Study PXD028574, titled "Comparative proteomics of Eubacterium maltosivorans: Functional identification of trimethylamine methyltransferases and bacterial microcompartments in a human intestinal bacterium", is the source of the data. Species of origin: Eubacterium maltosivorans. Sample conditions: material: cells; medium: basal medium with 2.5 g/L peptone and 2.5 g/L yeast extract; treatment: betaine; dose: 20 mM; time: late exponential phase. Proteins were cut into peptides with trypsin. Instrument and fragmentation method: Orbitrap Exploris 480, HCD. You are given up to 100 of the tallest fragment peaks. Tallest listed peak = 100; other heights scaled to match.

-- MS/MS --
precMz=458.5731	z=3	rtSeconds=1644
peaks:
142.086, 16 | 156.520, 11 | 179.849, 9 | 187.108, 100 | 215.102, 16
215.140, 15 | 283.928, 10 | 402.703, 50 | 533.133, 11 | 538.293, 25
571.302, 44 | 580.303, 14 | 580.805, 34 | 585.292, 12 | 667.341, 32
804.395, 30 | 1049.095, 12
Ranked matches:
#1 DVELLHEYSLR (confidence 90%)
Mods: none
Calculated monoisotopic mass: 1372.6987 Da
Bond coverage: 4 of 10
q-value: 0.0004
Protein match: Trimethylamine methyltransferase (CPZ25_013865, A0A4P9C9U6)
Residues: 16-26
Organism: Eubacterium maltosivorans
Precursor neutral mass: 1372.697 Da
Residues whose order the peaks leave open: D1-V2, E3-L5, Y8-R11
Annotated peaks:
y4: 538.293
y5: 667.341
y6: 804.395
y6++: 402.703
y9++: 580.303
b2: 215.102
y9-H2O++: 571.302
a2: 187.108